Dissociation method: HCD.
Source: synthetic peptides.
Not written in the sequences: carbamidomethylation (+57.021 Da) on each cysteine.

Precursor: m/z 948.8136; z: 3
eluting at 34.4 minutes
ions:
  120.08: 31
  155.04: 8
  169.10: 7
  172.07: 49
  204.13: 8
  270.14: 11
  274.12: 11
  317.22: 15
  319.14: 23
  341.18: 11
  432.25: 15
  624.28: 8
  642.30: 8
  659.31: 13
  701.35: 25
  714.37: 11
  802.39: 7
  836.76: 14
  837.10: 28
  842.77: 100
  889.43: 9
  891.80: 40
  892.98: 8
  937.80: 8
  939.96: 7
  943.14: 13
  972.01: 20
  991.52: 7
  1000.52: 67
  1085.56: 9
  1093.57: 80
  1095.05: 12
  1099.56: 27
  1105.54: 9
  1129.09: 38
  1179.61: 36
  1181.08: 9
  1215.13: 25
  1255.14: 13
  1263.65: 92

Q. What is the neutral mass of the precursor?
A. 2843.419 Da, from (m/z − 1.00728) × 3.

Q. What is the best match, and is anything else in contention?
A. GNFPATAWGGTGTVSRGKPLSTPGDDLGK
Certainty: 99%

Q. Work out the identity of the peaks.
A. 120.08 [immonium F], 155.04 [b(2)-NH3], 169.10 [int(PA)], 172.07 [b(2)], 204.13 [y(2)], 270.14 [int(PAT)], 317.22 [y(3)], 319.14 [b(3)], 341.18 [int(PATA)], 432.25 [y(4)], 642.30 [b(7)-NH3], 659.31 [b(7)], 701.35 [y(7)], 802.39 [y(8)], 842.77 [y(26) 3+], 889.43 [y(9)], 891.80 [y(27) 3+], 892.98 [y(18) 2+], 943.14 [parent-NH3 3+], 972.01 [y(20) 2+], 991.52 [y(21)-H2O 2+], 1000.52 [y(21) 2+], 1093.57 [y(22) 2+], 1099.56 [y(11)], 1129.09 [y(23) 2+], 1179.61 [y(24) 2+], 1215.13 [y(25) 2+], 1255.14 [y(26)-NH3 2+], 1263.65 [y(26) 2+]